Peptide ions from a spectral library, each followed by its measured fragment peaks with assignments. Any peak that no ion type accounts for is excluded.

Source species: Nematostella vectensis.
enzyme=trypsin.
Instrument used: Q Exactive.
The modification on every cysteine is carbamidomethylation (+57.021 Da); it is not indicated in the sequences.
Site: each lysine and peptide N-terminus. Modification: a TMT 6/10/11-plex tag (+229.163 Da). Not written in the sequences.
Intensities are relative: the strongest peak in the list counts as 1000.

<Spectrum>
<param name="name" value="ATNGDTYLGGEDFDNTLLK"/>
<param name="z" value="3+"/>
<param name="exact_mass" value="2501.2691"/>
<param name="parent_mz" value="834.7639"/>
<MZ>102.055 115.050 120.080 136.075 171.112 187.071 198.087 216.097 228.133 230.076 230.169 235.107 244.092 263.102 284.087 301.206 302.097 313.113 331.123 359.118 376.274 402.253 478.190 489.358 516.297 573.316 602.441 688.343 703.489 761.398 771.380 789.391 799.519 817.531 914.547 924.458 932.557 934.443 952.454 1037.541 1065.537 1079.623 1122.558 1179.579 1194.651 1308.620 1420.720 1423.650 1437.733</MZ>
<rel>62 84 301 894 45 77 41 123 33 39 342 110 89 77 31 74 90 61 71 150 1000 58 35 965 69 49 464 472 191 52 289 616 39 206 39 192 173 161 697 69 321 63 109 65 54 53 36 107 49</rel>
<annotation>"imm E" "internal GG" "imm F" "imm Y" "internal LG" "internal GE" "internal TN-H2O" "internal TN" "internal LGG" "internal DN" "whole tag" "internal DF-CO" "internal GGE" "internal DF" "internal GED-H2O" "b1" "internal GED" "internal DNT-H2O" "internal DNT" "internal GGED" "y1" "b2" "internal FDNT" "y2" "b3" "b4" "y3" "b5" "y4" "a6" "b6-H2O" "b6" "y5-H2O" "y5" "y6-H2O" "a7" "y6" "b7-H2O" "b7" "a8" "b8" "y7" "b9" "b10" "y8" "b11" "y11-NH3" "b12" "y11"</annotation>
</Spectrum>
Match confidence: 0.99

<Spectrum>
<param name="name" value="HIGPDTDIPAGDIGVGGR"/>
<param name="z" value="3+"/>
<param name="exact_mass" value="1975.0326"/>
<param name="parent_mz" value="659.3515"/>
<MZ>112.087 141.102 155.081 158.092 169.097 175.118 213.086 215.113 226.118 230.169 232.139 270.107 272.134 289.161 341.144 367.228 388.229 429.160 445.250 452.317 454.228 480.312 537.333 558.333 673.360 730.381 749.411 801.418 832.448 850.459 880.459 898.471 947.475 965.486 1050.574 1078.568</MZ>
<rel>42 195 21 68 132 134 54 33 48 249 150 57 41 49 160 388 26 86 154 41 23 282 300 371 43 212 306 217 138 64 27 731 206 1000 51 47</rel>
<annotation>"imm R-NH3" "internal PA-CO" "internal GP" "y1-NH3" "internal PA" "y1" "internal PD" "y2-NH3" "internal PAG" "whole tag" "y2" "internal GPD" "y3-NH3" "y3" "internal PAGD" "b1" "y4" "internal PDTD" "y5" "a2" "internal PAGDI" "b2" "b3" "y6" "y7" "y8" "b5" "y9" "b6-H2O" "b6" "y10-H2O" "y10" "b7-H2O" "b7" "a8" "b8"</annotation>
</Spectrum>
Match confidence: 0.99

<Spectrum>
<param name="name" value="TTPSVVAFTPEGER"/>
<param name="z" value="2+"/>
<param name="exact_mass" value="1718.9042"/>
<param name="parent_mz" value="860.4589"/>
<MZ>112.087 120.081 158.092 175.118 199.107 227.102 230.169 284.122 303.221 331.216 344.155 361.182 404.269 413.165 414.253 432.264 570.249 587.276 616.348 671.298 687.421 688.323 715.415 814.484 835.392 851.450 885.520 906.428 1004.592 1005.495 1032.589 1104.564 1133.635 1191.596 1270.637 1288.648 1359.730 1389.695</MZ>
<rel>54 88 70 539 69 66 685 56 222 663 62 481 238 69 114 667 238 207 148 48 184 96 311 229 124 268 293 226 45 232 186 85 184 102 49 1000 64 276</rel>
<annotation>"imm R-NH3" "imm F" "y1-NH3" "y1" "internal TP" "internal PE" "whole tag" "internal PEG" "a1" "b1" "y3-NH3" "y3" "a2" "internal PEGE" "b2-H2O" "b2" "y5-NH3" "y5" "b4" "y6-NH3" "a5" "y6" "b5" "b6" "y7" "parent-H2O(2+)" "b7" "y8" "a8" "y9" "b8" "y10" "b9" "y11" "y12-H2O" "y12" "b11" "y13"</annotation>
</Spectrum>
Match confidence: 0.99

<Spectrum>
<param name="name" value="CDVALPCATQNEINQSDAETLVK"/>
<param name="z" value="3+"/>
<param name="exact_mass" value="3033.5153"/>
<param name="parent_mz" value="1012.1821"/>
<MZ>101.071 216.097 230.095 230.113 230.170 243.108 258.090 329.127 339.165 344.156 357.176 372.151 376.275 390.200 430.174 473.198 475.343 505.226 558.232 588.427 604.295 647.336 672.276 675.331 689.474 760.420 788.415 800.505 818.516 889.553 1004.580 1045.498 1073.604 1091.613 1116.536 1217.584 1219.675 1333.713 1345.643 1446.795 1459.685 1588.725</MZ>
<rel>37 26 45 34 121 80 108 85 21 20 30 32 504 28 47 28 318 178 45 144 185 33 37 590 214 113 1000 19 99 111 84 64 19 150 56 37 39 95 23 32 20 69</rel>
<annotation>"imm Q" "internal QS" "internal PC-CO" "internal TQ" "whole tag" "internal QN" "internal PC" "internal PCA" "internal NEI-H2O" "internal TQN" "internal NEI" "internal QNE" "y1" "b1" "internal PCAT" "internal TQNE" "y2" "b2" "internal PCATQ" "y3" "b3" "a4" "internal PCATQN" "b4" "y4" "a5" "b5" "y5-H2O" "y5" "y6" "y7" "b7" "y8-H2O" "y8" "b8" "b9" "y9" "y10" "b10" "y11" "b11" "b12"</annotation>
</Spectrum>
Match confidence: 0.99

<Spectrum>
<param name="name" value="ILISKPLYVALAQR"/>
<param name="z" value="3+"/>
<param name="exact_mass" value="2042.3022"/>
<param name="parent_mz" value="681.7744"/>
<MZ>101.071 112.087 136.075 158.092 175.118 230.169 286.150 315.258 343.253 374.211 456.337 558.333 569.419 656.454 657.401 820.463 985.714 1013.710 1030.602 1223.844 1386.908 1474.886 1485.975 1557.014 1587.975 1670.092 1701.051</MZ>
<rel>78 63 180 58 448 1000 94 252 343 64 299 103 194 99 91 118 141 431 462 139 207 161 214 163 88 113 187</rel>
<annotation>"imm Q" "imm R-NH3" "imm Y" "y1-NH3" "y1" "whole tag" "y2-NH3" "a1" "b1" "y3" "b2" "y5" "b3" "b4" "y6" "y7" "a5" "b5" "y9" "b7" "b8" "y11" "b9" "b10" "y12" "b11" "y13"</annotation>
</Spectrum>
Match confidence: 0.99

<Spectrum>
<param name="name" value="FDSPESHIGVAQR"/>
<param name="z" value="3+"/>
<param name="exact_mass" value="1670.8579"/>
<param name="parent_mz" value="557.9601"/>
<MZ>110.071 112.087 120.081 158.092 175.118 197.103 200.102 225.097 230.169 286.150 357.187 374.213 377.237 492.265 530.303 561.285 579.295 643.386 777.394 780.443 805.390 864.426 867.475 874.410 892.422 1001.486 1029.479 1199.583</MZ>
<rel>1000 53 37 68 341 72 35 84 173 38 29 36 38 174 510 29 191 328 52 82 188 75 58 115 237 77 73 36</rel>
<annotation>"imm H" "imm R-NH3" "imm F" "y1-NH3" "y1" "internal SH-CO" "internal AQ" "internal SH" "whole tag" "y2-NH3" "y3-NH3" "y3" "b1" "b2" "y5" "b3-H2O" "b3" "y6" "a5" "y7" "b5" "a6" "y8" "b6-H2O" "b6" "a7" "b7" "b9"</annotation>
</Spectrum>
Match confidence: 0.99